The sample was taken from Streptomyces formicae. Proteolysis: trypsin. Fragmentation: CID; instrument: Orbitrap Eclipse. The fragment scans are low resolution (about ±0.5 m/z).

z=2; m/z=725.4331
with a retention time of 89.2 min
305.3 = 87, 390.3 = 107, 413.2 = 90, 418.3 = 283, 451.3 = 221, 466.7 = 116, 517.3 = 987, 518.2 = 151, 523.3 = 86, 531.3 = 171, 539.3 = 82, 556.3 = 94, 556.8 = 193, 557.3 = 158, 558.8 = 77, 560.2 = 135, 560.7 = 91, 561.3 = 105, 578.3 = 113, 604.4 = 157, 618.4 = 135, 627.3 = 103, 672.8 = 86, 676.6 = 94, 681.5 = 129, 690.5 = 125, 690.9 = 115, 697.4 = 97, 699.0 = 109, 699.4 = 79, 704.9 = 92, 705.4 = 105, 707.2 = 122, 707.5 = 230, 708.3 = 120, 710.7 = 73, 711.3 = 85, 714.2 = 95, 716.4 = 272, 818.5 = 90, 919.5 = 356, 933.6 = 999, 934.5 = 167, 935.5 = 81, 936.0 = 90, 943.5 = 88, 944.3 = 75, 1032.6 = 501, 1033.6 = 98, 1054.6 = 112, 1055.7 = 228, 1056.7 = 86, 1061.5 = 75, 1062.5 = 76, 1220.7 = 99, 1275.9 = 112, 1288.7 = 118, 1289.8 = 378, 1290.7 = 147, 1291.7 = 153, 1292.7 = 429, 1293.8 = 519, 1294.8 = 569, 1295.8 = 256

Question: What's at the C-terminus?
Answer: Arginine (R).

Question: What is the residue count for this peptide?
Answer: It has 11 residues.

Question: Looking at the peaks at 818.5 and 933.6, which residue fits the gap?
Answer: Gap 115.1: aspartate (D), residue mass 115.0.

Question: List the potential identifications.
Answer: [TMTpro]-LLSSLDASLAR (confidence 0.99)

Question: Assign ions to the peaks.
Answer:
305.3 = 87 [?], 390.3 = 107 [a1], 413.2 = 90 [?], 418.3 = 283 [b1], 451.3 = 221 [?], 466.7 = 116 [?], 517.3 = 987 [y5], 518.2 = 151 [y5 13C], 523.3 = 86 [?], 531.3 = 171 [b2], 539.3 = 82 [?], 556.3 = 94 [?], 556.8 = 193 [?], 557.3 = 158 [?], 558.8 = 77 [?], 560.2 = 135 [?], 560.7 = 91 [?], 561.3 = 105 [?], 578.3 = 113 [?], 604.4 = 157 [?], 618.4 = 135 [b3], 627.3 = 103 [?], 672.8 = 86 [?], 676.6 = 94 [?], 681.5 = 129 [?], 690.5 = 125 [?], 690.9 = 115 [?], 697.4 = 97 [?], 699.0 = 109 [?], 699.4 = 79 [?], 704.9 = 92 [?], 705.4 = 105 [b4], 707.2 = 122 [?], 707.5 = 230 [?], 708.3 = 120 [?], 710.7 = 73 [?], 711.3 = 85 [?], 714.2 = 95 [?], 716.4 = 272 [parent-H2O 2+], 818.5 = 90 [b5], 919.5 = 356 [y9], 933.6 = 999 [b6], 934.5 = 167 [b6 13C], 935.5 = 81 [?], 936.0 = 90 [?], 943.5 = 88 [?], 944.3 = 75 [?], 1032.6 = 501 [y10], 1033.6 = 98 [y10 13C], 1054.6 = 112 [?], 1055.7 = 228 [?], 1056.7 = 86 [?], 1061.5 = 75 [?], 1062.5 = 76 [?], 1220.7 = 99 [?], 1275.9 = 112 [b10], 1288.7 = 118 [?], 1289.8 = 378 [?], 1290.7 = 147 [?], 1291.7 = 153 [?], 1292.7 = 429 [?], 1293.8 = 519 [?], 1294.8 = 569 [?], 1295.8 = 256 [?]

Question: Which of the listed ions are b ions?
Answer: b1, b2, b3, b4, b5, b6 and b10.

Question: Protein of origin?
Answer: Putative ion channel subunit (KY5_5152c, A0A291QED4), residues 130 to 140.

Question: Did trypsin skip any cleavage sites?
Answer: No missed sites.

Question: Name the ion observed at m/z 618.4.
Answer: m/z 618.4 corresponds to b3, i.e. the first 3 residues (LLS), charge 1+.